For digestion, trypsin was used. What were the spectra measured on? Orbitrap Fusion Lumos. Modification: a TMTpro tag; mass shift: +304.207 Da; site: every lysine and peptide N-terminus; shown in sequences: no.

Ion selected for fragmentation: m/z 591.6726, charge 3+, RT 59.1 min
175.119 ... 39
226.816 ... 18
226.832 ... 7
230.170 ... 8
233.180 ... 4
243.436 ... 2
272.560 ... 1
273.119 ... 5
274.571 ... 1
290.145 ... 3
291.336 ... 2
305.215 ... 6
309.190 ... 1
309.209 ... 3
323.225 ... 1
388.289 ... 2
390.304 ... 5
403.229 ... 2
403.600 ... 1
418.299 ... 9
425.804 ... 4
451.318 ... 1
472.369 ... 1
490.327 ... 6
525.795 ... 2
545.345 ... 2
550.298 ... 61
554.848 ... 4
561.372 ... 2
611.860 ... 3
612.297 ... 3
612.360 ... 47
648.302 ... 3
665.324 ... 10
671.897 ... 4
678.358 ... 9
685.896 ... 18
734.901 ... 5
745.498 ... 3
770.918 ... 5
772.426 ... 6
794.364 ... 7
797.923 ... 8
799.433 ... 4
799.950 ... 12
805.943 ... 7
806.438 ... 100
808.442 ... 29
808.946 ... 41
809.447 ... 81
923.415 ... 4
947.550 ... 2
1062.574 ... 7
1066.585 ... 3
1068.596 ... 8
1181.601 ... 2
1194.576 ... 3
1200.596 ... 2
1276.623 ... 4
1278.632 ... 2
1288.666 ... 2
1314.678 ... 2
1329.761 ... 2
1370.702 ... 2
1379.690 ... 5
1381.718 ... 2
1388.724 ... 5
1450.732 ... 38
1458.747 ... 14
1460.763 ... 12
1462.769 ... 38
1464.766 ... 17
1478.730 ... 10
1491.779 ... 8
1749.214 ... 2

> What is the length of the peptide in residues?
Number of residues: 9.

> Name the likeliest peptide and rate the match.
- IKEEDFIDR (confidence 99%)

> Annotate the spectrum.
y1	175.12
y2-NH3	273.12
y2	290.15
cleaved tag	305.22
a1	390.30
y3	403.23
b1	418.30
b2++	425.80
b3++	490.33
y4	550.30
b4++	554.85
b5++	612.36
y5-NH3	648.30
y5	665.32
y8++	678.36
b6++	685.90
y6	794.36
b8++	799.95
y7	923.42

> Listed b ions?
b1, b2, b3, b4, b5, b6 and b8.

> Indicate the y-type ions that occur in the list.
y1, y2, y3, y4, y5, y6, y7 and y8.